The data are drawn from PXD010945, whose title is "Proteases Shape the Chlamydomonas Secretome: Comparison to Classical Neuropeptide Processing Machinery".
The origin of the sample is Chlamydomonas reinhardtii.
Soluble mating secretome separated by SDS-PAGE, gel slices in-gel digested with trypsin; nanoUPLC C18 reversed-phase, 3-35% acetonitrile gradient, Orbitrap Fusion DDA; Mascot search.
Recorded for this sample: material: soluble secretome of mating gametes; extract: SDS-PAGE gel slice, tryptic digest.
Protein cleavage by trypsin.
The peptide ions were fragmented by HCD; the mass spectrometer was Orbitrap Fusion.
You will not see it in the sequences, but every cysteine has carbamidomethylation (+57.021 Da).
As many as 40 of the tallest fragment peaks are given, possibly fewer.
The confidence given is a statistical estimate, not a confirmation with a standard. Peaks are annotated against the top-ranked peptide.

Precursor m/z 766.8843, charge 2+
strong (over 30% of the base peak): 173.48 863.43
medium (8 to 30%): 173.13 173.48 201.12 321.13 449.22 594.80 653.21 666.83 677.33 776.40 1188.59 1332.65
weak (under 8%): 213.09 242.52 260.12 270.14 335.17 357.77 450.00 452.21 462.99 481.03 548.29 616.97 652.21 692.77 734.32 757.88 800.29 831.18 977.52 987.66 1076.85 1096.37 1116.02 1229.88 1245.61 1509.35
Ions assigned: y3+ +GMK (335.17), y4+ +N (449.22), y5+ +V (548.29), y6+ +E (677.33), y7+ +V (776.40), y8+ +S (863.43), y11+ +PDL (1188.59), y11++ (594.80), y12+ +G (1245.61), y13+ +S (1332.65), y13++ (666.83), b2+ +VT (201.12), b3-H2O+ (270.14), a2+ (173.13), precursor-H2O++ (757.88), int. PD (213.09)
Best hit: VTSGPDLSVEVNGMK (confidence 99%)
Elemental formula: C64H109N17O24S; Monoisotopic mass: 1531.7552 Da; Precursor mass error: -0.8 ppm; Intensity explained: 42%; Bond coverage: 9 of 14; Protein match: dihydropyrimidine dehydrogenase (NADP(+)) (CHLRE_13g578750v5, A0A2K3D064); Residues: 55-69; Organism: Chlamydomonas reinhardtii; Precursor neutral mass: 1531.754 Da; Residues whose order the peaks leave open: V1-T2, P5-L7, G13-K15